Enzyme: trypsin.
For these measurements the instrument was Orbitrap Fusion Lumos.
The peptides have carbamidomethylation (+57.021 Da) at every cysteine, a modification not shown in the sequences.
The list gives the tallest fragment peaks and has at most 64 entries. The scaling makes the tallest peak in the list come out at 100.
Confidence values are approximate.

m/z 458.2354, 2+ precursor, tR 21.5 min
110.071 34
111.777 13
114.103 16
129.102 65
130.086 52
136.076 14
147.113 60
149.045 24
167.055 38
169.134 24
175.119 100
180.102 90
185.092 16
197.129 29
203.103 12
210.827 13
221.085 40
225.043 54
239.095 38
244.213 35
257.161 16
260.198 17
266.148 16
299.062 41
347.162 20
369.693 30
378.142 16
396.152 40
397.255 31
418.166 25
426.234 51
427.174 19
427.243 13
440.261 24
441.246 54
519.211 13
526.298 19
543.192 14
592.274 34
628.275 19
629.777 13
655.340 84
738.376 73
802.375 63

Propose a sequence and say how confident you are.
LM[Oxidation]EEHLK
Chance of being right: 99%
Other possibilities: -

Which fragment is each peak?
110.071 (Imm-H), 129.102 (y1-H2O), 130.086 (y1-NH3), 147.113 (y1), 197.129 (b2-CH4SO), 260.198 (y2), 378.142 (int(EEH-H2O)), 396.152 (int(EEH)), 397.255 (y3), 426.234 (precursor-CH4SO²⁺), 519.211 (b4), 526.298 (y4), 592.274 (b5-CH4SO), 655.340 (y5), 738.376 (y6-CH4SO), 802.375 (y6)